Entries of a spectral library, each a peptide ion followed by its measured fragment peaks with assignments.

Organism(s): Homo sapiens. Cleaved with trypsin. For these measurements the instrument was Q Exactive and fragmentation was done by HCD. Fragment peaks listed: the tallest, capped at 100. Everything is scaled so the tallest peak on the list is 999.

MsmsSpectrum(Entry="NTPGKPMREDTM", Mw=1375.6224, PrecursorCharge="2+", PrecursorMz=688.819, peaks={110.072: 33, 111.056: 12, 112.087: (12, "imm R-NH3"), 126.055: 15, 129.057: 26, 129.066: 32, 129.102: 273, 143.081: 98, 147.113: 17, 150.058: (24, "y1"), 154.050: 25, 155.081: (38, "internal PG"), 161.092: 21, 170.092: 14, 171.076: 115, 175.119: 91, 186.124: (137, "internal GK"), 188.103: (245, "a2"), 189.087: (24, "internal DT-CO"), 198.087: (22, "b2-H2O"), 199.071: (19, "b2-NH3"), 199.108: (13, "internal TP"), 216.098: (128, "b2"), 217.082: (36, "internal DT"), 235.074: 26, 251.105: (24, "y2"), 274.118: 22, 283.176: (293, "internal PGK"), 295.140: (18, "b3-H2O"), 303.874: 14, 336.219: 38, 345.156: 54, 370.171: (12, "b4"), 384.224: (18, "internal TPGK"), 412.255: 17, 429.208: 22, 440.187: (13, "y7^2"), 444.256: 534, 452.703: 23, 453.203: 25, 456.223: 68, 480.256: (16, "b5-H2O"), 488.283: 14, 497.742: (14, "b9-NH3^2"), 504.236: (48, "y8^2"), 506.747: 65, 515.753: 31, 532.746: (30, "y9^2"), 541.320: 16, 542.293: 16, 554.764: (19, "b10-H2O^2"), 563.768: (25, "b10^2"), 572.265: (28, "y10-H2O^2"), 575.278: 19, 581.272: (754, "y10^2"), 589.331: 12, 609.784: 13, 610.800: 13, 614.293: (15, "b11^2"), 614.775: 49, 622.793: (16, "y11-H2O^2"), 623.295: (21, "y11-H2O^2 isotope"), 627.782: 17, 629.270: (46, "internal PMRED"), 631.795: (59, "y11^2"), 636.786: 23, 651.275: (25, "y5"), 654.338: 13, 654.406: 19, 657.799: 14, 659.798: 13, 666.804: 18, 670.387: 12, 671.299: 27, 671.365: 51, 672.347: 18, 679.321: 19, 679.812: (138, "precursor-H2O^2"), 699.359: 18, 713.391: 12, 731.404: 13, 748.328: 15, 782.314: (24, "y6"), 814.379: 13, 861.357: (18, "y7-H2O"), 879.368: (999, "y7"), 904.396: 12, 905.400: 26, 911.440: 58, 1007.464: (55, "y8"), 1011.491: 16, 1012.489: 38, 1042.458: 15, 1064.484: (159, "y9"), 1143.528: (17, "y10-H2O"), 1144.511: (30, "y10-NH3"), 1161.537: (676, "y10"), 1175.542: 36, 1176.546: 64, 1178.546: 129})
Confidence: very high, 99%

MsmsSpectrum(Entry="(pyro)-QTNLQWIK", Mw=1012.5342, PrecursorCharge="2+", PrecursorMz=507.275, peaks={101.071: (39, "imm Q"), 113.071: 42, 120.081: 44, 129.102: (242, "y1-H2O"), 130.065: 47, 130.086: (440, "y1-NH3"), 131.082: 47, 132.102: 251, 136.076: 23, 140.070: 147, 141.066: 39, 143.118: 254, 147.113: (770, "y1"), 157.133: 165, 159.076: 78, 159.091: (43, "imm W"), 167.082: 67, 169.061: 25, 171.113: 107, 175.119: 155, 183.113: 48, 185.092: (145, "a2"), 185.128: 101, 185.165: 213, 187.144: 23, 189.123: 345, 195.077: (114, "b2-H2O"), 197.128: 25, 198.087: 25, 200.139: 99, 213.087: (174, "b2"), 213.160: 118, 216.098: 42, 217.082: 25, 226.155: 56, 228.134: 61, 242.150: 115, 242.186: (43, "y2-H2O"), 254.150: 377, 260.197: (235, "y2"), 264.098: 48, 269.124: 37, 272.160: 91, 272.176: 165, 283.103: 361, 284.197: 57, 285.156: 44, 287.135: 58, 287.150: 67, 288.203: 45, 297.135: 87, 300.171: 49, 302.207: 86, 303.882: 47, 309.119: (413, "b3-H2O"), 315.145: 93, 327.130: (542, "b3"), 339.166: 45, 340.161: 42, 355.233: 46, 356.192: (51, "internal NLQ"), 358.172: 55, 387.271: 23, 395.191: 58, 410.219: 41, 411.199: 23, 412.219: (228, "a4"), 422.202: (44, "b4-H2O"), 428.228: (109, "internal LQW"), 429.208: 39, 440.213: (381, "b4"), 446.276: (405, "y3"), 471.256: 24, 498.760: (56, "precursor-NH3^2"), 500.245: 52, 501.314: 144, 551.245: (130, "b5-NH3"), 556.324: (209, "y4-H2O"), 557.306: (322, "y4-NH3"), 570.323: 50, 574.334: (345, "y4"), 613.329: 40, 614.397: 109, 616.843: 24, 623.349: 38, 641.361: 101, 671.419: 895, 687.418: (162, "y5"), 692.305: 56, 694.385: 23, 697.404: 59, 712.397: 71, 725.430: 25, 737.321: (42, "b6-NH3"), 742.456: 999, 754.351: (121, "b6"), 784.432: (67, "y6-NH3"), 801.460: (80, "y6"), 855.539: 159, 979.483: 32})
Confidence: very high, 99%

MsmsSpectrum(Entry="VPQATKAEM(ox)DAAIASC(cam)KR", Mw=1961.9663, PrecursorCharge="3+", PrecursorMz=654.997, peaks={101.071: (124, "imm Q"), 102.055: (124, "imm E"), 110.071: 283, 115.087: 80, 129.102: 457, 131.082: 102, 141.066: 78, 147.113: 74, 159.076: 138, 169.133: (205, "a2"), 175.119: (242, "y1"), 197.128: (142, "b2"), 201.123: 63, 209.103: 80, 212.103: 91, 226.119: 290, 226.155: 101, 239.113: 62, 258.145: 72, 262.151: 90, 276.155: 130, 285.135: 72, 297.156: (111, "internal PQA"), 311.160: (83, "y5^2"), 345.140: 66, 367.702: (132, "y6^2"), 375.224: 118, 403.221: (89, "y7^2"), 405.210: 76, 438.739: (74, "y8^2"), 439.157: 79, 463.245: (66, "y3"), 488.218: 120, 488.307: 108, 494.722: 102, 498.240: 60, 516.246: 63, 520.235: 76, 530.242: 140, 533.760: 76, 550.276: (374, "y4"), 551.766: 76, 557.328: 201, 565.759: 160, 579.776: (86, "b11^2"), 583.294: 61, 583.952: 56, 600.640: 319, 606.327: 85, 610.293: 84, 615.295: (93, "b12^2"), 615.969: 104, 621.313: (999, "y5"), 621.972: (850, "y17^3"), 633.658: (98, "precursor-CH4SO^3"), 637.347: 57, 643.852: 56, 648.985: (103, "precursor-H2O^3"), 649.324: (138, "precursor-NH3^3"), 651.274: 73, 669.809: (56, "y12^2"), 677.261: 71, 677.826: 71, 686.348: 59, 709.823: 88, 719.405: 87, 727.845: 80, 728.348: 90, 732.387: 76, 733.858: (92, "y13^2"), 734.399: (561, "y6"), 750.344: 174, 756.295: 70, 760.345: 130, 784.379: (142, "y14^2"), 787.900: (128, "y15-CH4SO^2"), 805.434: (576, "y7"), 819.899: (405, "y15^2"), 835.393: 99, 843.421: 119, 851.931: (86, "y16-CH4SO^2"), 861.428: 150, 867.399: 102, 870.914: 104, 874.922: (77, "y16-H2O^2"), 875.419: (204, "y16-NH3^2"), 876.468: (147, "y8"), 883.929: (238, "y16^2"), 885.337: 64, 900.457: (64, "y17-CH4SO^2"), 902.911: 87, 932.453: (145, "y17^2"), 949.472: 227, 960.500: 71, 989.455: 94, 991.499: (135, "y9"), 1033.457: 88, 1061.549: 144, 1229.581: (56, "b12"), 1286.695: 89})
Confidence: very high, 99%

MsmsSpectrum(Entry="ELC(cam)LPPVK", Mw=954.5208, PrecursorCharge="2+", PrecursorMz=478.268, peaks={102.055: (36, "a1"), 113.071: 11, 116.016: 12, 120.081: 30, 126.055: 18, 129.066: 19, 129.102: (46, "y1-H2O"), 130.086: (41, "y1-NH3"), 133.043: (307, "imm C(cam)"), 136.076: 58, 141.066: 22, 147.113: (82, "y1"), 155.117: 13, 169.133: (23, "internal PV-CO"), 170.117: 13, 175.119: 12, 183.149: (19, "internal LP-CO"), 195.113: (27, "internal PP"), 197.128: (190, "internal PV"), 207.113: 55, 211.144: (20, "internal LP"), 212.102: 12, 213.086: 13, 215.139: (284, "a2"), 225.123: (70, "b2-H2O"), 229.100: 11, 230.113: 10, 237.098: 11, 242.150: 23, 243.134: (28, "b2"), 246.127: (117, "internal LC(cam)-CO"), 246.181: (23, "y2"), 255.109: 140, 266.186: 16, 272.135: 68, 274.122: (56, "internal LC(cam)"), 294.145: 39, 294.181: (82, "internal PPV"), 312.154: 10, 312.191: 124, 343.234: (167, "y3"), 346.187: 35, 357.158: 39, 363.213: 227, 371.175: (14, "internal C(cam)LP"), 379.233: 13, 385.153: (337, "b3-H2O"), 391.209: 13, 402.176: 13, 403.164: (27, "b3"), 407.228: 12, 419.200: 12, 422.275: (57, "y4-H2O"), 440.286: (999, "y4"), 460.229: 21, 461.214: 38, 476.245: 13, 519.270: 19, 520.272: 27, 535.360: 19, 553.369: (129, "y5"), 591.271: 17, 632.353: 16, 633.356: 34, 696.374: (25, "y6-NH3"), 713.400: (185, "y6"), 796.419: 20, 802.368: 13, 826.482: (13, "y7"), 869.520: 13})
Confidence: very high, 99%

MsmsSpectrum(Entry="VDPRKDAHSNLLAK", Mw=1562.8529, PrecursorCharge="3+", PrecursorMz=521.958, peaks={101.108: (21, "imm K"), 110.071: (213, "imm H"), 120.081: 139, 127.050: 53, 129.102: (704, "y1-H2O"), 130.086: (336, "y1-NH3"), 136.076: 32, 147.113: (410, "y1"), 155.045: 32, 166.061: 27, 169.097: 41, 172.071: 101, 175.119: 33, 181.109: 24, 187.108: (54, "a2"), 200.139: (43, "y2-H2O"), 201.123: (21, "y2-NH3"), 202.082: 27, 209.103: 90, 215.103: (43, "b2"), 218.150: (140, "y2"), 242.186: 28, 254.161: 22, 257.139: 22, 258.144: 26, 275.208: 25, 285.134: 46, 315.166: (52, "internal KDA"), 331.234: (32, "y3"), 333.191: 22, 339.195: 163, 353.193: 297, 388.292: 37, 391.730: (88, "y7^2"), 396.708: 37, 404.175: 21, 409.729: 23, 411.176: 42, 415.897: 22, 418.242: (45, "y8-H2O^2"), 427.248: (153, "y8^2"), 428.203: 33, 429.200: 30, 444.589: 135, 444.727: 36, 445.219: 27, 450.592: (999, "y12^3"), 452.702: 31, 453.730: 141, 456.198: 32, 458.239: 43, 487.760: 23, 496.275: 165, 497.282: (268, "internal DPRK"), 501.267: 79, 501.761: 64, 510.272: 423, 515.927: 25, 527.234: 22, 544.306: 25, 545.792: 35, 549.788: 53, 552.817: 93, 554.310: 69, 557.809: 59, 558.361: (33, "y5"), 558.798: 24, 560.778: (35, "b10^2"), 566.814: 225, 579.751: 24, 588.264: 82, 588.336: 29, 593.328: 38, 593.823: 40, 602.332: 203, 603.324: 45, 611.339: 44, 617.320: (69, "b11^2"), 622.840: 99, 645.392: (215, "y6"), 649.291: 25, 661.374: 44, 666.874: (30, "y12-NH3^2"), 673.863: (25, "b12^2"), 675.385: (210, "y12^2"), 696.374: 26, 705.381: (23, "internal PRKDAH"), 711.376: (33, "b6"), 717.857: 22, 718.364: 25, 720.331: 73, 791.402: 37, 833.413: 27, 857.389: 36, 890.474: 52, 961.508: 117, 1036.578: 27, 1098.567: 25, 1107.619: 28, 1175.521: 26})
Confidence: very high, 99%